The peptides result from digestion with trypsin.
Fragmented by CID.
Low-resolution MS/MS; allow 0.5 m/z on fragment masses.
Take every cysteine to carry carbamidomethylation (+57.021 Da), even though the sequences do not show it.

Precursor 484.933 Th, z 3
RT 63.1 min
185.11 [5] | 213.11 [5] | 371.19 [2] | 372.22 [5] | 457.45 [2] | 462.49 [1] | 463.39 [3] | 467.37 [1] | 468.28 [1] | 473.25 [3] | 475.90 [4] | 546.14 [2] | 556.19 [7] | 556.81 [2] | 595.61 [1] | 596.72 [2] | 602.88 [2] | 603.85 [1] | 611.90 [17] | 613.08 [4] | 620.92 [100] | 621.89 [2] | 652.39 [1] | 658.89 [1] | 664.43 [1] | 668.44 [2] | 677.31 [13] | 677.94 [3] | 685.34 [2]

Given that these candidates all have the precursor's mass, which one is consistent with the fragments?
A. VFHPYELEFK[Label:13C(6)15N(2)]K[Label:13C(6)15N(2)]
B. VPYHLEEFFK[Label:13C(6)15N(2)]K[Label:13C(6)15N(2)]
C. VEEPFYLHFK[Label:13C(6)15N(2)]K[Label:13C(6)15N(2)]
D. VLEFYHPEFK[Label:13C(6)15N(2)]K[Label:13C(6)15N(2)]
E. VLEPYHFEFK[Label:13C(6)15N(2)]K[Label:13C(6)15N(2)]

D
The counts of b and y ions that match are 2 for A, 1 for B, 2 for C, 6 for D and 4 for E.

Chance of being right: 99%
Peak assignments: 620.92: y9^2+ | 611.90: y9-H2O^2+ | 677.31: y10^2+ | 556.19: y8^2+ | 185.11: a2 | 213.11: b2